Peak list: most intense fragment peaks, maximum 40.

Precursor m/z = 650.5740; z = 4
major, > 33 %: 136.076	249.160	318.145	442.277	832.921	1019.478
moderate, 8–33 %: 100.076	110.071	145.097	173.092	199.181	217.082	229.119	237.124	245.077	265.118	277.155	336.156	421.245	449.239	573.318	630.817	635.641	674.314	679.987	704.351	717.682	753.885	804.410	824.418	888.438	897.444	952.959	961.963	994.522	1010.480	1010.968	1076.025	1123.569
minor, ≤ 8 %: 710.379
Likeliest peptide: ATYLIDEEGTVFHEGINHMPLGR
ID confidence: high, 99%
Modified residues: none; Molecular formula: C115H175N31O36S; Error: +5.1 ppm; Bonds covered: 17 of 22; Protein: Thioredoxin peroxidase (Celly_3027, F0RCW2); Measured neutral mass: 2598.267 Da; Order not shown by the fragments: A1-T2, G15-I16, P20-R23
Fragment assignments:
110.071 H immonium
136.076 Y immonium
145.097 a2
173.092 b2
217.082 internal-DE-CO
229.119 internal-ID
237.124 internal-TY-CO
245.077 internal-DE
249.160 internal-YL-CO
265.118 internal-TY
277.155 internal-YL
318.145 b3-H2O
336.156 b3
421.245 a4
442.277 y4
449.239 b4
573.318 y5
630.817 y11++
679.987 y18+++
704.351 y12++
710.379 y6
717.682 y19+++
753.885 y13++
804.410 y14++
824.418 y7
832.921 y15++
897.444 y16++
952.959 y17-H2O++
961.963 y17++
994.522 y9
1010.480 y18-H2O++
1010.968 y18-NH3++
1019.478 y18++
1076.025 y19++
1123.569 y10

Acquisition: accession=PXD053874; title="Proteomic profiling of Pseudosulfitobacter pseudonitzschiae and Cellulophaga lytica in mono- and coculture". Species listed for the study: Cellulophaga lytica and Pseudosulfitobacter pseudonitzschiae. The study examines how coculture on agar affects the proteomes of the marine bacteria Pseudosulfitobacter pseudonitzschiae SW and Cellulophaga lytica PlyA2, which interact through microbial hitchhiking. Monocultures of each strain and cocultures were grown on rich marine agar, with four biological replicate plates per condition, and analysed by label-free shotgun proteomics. Conditions of this sample: material: cells from agar colonies; medium: RMAR agar (1.2% agar). Digested with trypsin. The instrument in this experiment was Orbitrap Exploris 480; ions were fragmented by HCD.